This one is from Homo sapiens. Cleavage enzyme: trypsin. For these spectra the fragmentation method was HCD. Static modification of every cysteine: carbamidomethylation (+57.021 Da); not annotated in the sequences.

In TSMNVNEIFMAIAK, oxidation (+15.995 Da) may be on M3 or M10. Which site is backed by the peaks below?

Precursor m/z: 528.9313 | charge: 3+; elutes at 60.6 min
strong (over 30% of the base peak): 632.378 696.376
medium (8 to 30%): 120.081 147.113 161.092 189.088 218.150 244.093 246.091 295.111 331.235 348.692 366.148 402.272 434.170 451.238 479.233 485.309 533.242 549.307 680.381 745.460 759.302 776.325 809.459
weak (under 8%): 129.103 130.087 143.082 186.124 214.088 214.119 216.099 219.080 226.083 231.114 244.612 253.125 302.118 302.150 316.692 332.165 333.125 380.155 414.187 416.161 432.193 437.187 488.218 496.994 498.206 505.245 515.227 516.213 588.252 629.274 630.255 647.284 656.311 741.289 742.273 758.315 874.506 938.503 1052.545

M10 is the modified position, so the peptide reads TSMNVNEIFM[Oxidation]AIAK. Putting the modification on M10 matches y5 at 549.307, y6 at 696.376 and b7 at 776.325; putting it on M3 does not.

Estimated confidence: very high
Assigned peaks:
| m/z | ion |
|---|---|
| 696.376 | y6 |
| 632.378 | y6-CH4SO |
| 776.325 | b7 |
| 549.307 | y5 |
| 120.081 | Imm-F |
| 434.170 | b4 |
| 402.272 | y4 |
| 366.148 | internal-FM[Oxidation]A |
| 809.459 | y7 |
| 218.150 | y2 |
| 533.242 | b5 |
| 246.091 | internal-MN |
| 189.088 | b2 |
| 161.092 | a2 |
| 348.692 | y6(2+) |
| 295.111 | internal-FM[Oxidation] |
| 244.093 | internal-NE |
| 759.302 | b7-NH3 |
| 479.233 | internal-IFM[Oxidation]A |
| 745.460 | y7-CH4SO |
| 485.309 | y5-CH4SO |
| 331.235 | y3 |
| 147.113 | y1 |
| 516.213 | b5-NH3 |
| 302.118 | b3-H2O |
| 647.284 | b6 |
| 214.119 | internal-NV |
| 938.503 | y8 |
| 505.245 | a5 |
| 630.255 | b6-NH3 |
| 129.103 | y1-H2O |
| 226.083 | internal-NE-H2O |
| 219.080 | internal-SM |
| 333.125 | internal-SMN |
| 515.227 | b5-H2O |
| 130.087 | y1-NH3 |
| 332.165 | internal-M[Oxidation]AI |
| 758.315 | b7-H2O |
| 186.124 | internal-NV-CO |
| 874.506 | y8-CH4SO |
| 1052.545 | y9 |
| 432.193 | internal-SMNV |
| 316.692 | y6-CH4SO(2+) |
| 629.274 | b6-H2O |
| 216.099 | internal-NE-CO |
| 416.161 | b4-H2O |